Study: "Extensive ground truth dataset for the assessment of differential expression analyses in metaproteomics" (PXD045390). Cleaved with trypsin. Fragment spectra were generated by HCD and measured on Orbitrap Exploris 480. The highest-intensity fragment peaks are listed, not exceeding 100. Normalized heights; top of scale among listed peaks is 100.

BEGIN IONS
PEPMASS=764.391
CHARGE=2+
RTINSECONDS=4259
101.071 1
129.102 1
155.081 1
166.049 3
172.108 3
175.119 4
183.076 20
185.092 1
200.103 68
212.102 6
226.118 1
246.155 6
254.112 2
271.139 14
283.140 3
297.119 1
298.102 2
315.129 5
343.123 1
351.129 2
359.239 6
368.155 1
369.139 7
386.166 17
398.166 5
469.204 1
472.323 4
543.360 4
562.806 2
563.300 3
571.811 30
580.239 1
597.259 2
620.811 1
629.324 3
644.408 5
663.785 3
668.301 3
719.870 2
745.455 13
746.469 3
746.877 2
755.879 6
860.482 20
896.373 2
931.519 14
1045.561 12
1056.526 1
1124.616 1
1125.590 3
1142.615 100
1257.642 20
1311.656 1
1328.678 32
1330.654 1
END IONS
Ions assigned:
y1 175.12
y2 246.16
y3 359.24
y4 472.32
y5 543.36
y6 644.41
y7 745.46
y8 860.48
y9 931.52
y10 1045.56
y11 1142.62
y11++ 571.81
y12 1257.64
y12++ 629.32
y13 1328.68
b2 200.10
b3 271.14
b4 386.17
b6 597.26
b7 668.30
y11-NH3 1125.59
y11-H2O++ 562.81
y11-NH3++ 563.30
y12-NH3++ 620.81
y13-NH3 1311.66
y14-H2O++ 719.87
b2-NH3 183.08
b3-NH3 254.11
b4-H2O 368.16
b4-NH3 369.14
b6-NH3 580.24
a2 172.11
precursor-NH3++ 755.88
int(PN) 212.10
int(PNA) 283.14
int(QAD) 315.13
int(ADPN) 398.17
immonium Q 101.07
Candidate: AQADPNADTTALLAR
Chance of being right: 0.99
Competing matches: none in contention
Formula: C63H106N20O24 | Matched intensity: 94% | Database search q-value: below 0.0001 | Measured neutral mass: 1526.767 Da | Stretches of unproven order: A1-Q2